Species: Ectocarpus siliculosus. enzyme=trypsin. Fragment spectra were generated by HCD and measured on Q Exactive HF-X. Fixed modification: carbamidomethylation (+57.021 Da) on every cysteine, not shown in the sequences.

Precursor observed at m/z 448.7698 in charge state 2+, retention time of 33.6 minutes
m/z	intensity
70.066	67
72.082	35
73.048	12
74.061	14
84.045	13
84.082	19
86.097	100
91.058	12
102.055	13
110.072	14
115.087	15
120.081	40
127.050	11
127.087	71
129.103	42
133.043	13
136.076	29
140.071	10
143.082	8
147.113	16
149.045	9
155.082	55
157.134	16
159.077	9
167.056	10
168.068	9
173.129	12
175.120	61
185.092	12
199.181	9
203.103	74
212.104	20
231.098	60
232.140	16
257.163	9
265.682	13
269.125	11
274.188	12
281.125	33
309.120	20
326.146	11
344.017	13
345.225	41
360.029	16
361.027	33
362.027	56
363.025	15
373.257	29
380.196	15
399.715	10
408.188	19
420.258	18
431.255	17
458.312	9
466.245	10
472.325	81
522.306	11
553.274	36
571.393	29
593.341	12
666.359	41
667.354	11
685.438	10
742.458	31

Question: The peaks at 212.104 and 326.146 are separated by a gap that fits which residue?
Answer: The residue matching the gap of 114.042 is asparagine (N), residue mass 114.043.

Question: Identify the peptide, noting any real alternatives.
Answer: GPGNVVVVR
Conf.: confident
Runners-up: n/a

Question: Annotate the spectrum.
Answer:
- imm P, 70.066
- imm V, 72.082
- a2, 127.087
- b2, 155.082
- y1, 175.120
- b3, 212.104
- y2-NH3, 257.163
- internal PGN, 269.125
- y2, 274.188
- b4-NH3, 309.120
- b4, 326.146
- y3, 373.257
- b5-NH3, 408.188
- y8++, 420.258
- y4, 472.325
- y5, 571.393
- y6, 685.438
- y7, 742.458

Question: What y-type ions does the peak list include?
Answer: y1, y2, y3, y4, y5, y6, y7 and y8.

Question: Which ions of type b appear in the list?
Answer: b2, b3 and b4.

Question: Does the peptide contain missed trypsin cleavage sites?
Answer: No, none.

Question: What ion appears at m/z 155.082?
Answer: What appears at m/z 155.082 is b2, namely the first 2 residues (GP), charge 1+.